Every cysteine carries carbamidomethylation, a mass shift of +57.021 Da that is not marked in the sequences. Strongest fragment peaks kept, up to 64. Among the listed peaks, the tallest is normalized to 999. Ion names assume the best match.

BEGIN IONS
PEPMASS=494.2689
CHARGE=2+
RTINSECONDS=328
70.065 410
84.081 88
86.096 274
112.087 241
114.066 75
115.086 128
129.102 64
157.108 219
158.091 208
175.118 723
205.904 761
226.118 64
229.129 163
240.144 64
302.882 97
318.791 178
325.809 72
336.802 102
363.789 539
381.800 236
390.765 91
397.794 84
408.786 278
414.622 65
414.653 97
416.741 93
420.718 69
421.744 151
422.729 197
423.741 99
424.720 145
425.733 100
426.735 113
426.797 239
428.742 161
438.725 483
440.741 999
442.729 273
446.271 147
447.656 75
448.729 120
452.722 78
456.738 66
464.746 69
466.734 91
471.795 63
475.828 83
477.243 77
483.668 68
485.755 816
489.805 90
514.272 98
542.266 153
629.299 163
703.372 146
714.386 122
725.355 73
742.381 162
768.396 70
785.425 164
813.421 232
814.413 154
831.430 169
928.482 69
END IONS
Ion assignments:
- imm(L/I), 86.096
- imm(R-NH3), 112.087
- y1-H2O, 157.108
- y1-NH3, 158.091
- y1, 175.118
- y2-NH3, 229.129
- y4, 446.271
- parent-NH3++, 485.755
- a4, 514.272
- b4, 542.266
- b5, 629.299
- y6, 703.372
- a6, 714.386
- b6-NH3, 725.355
- b6, 742.381
- a7, 785.425
- b7, 813.421
- y7, 831.430
Candidate sequences:
1) RQQESLAR: 99%
Calculated mass: 986.5257 Da | Precursor error: -2.5 ppm | Backbone bonds with an ion: 6 of 7 | Organism: Mus musculus | Neutral mass: 986.523 Da | Order not fixed by the main ion series: Q3-E4

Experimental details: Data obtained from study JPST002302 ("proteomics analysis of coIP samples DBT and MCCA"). The sample is from Mus musculus. Experimental condition: treatment: anti-DBT antibody pull-down. For digestion, trypsin was used. MS2 spectra: HCD, acquired on Q Exactive.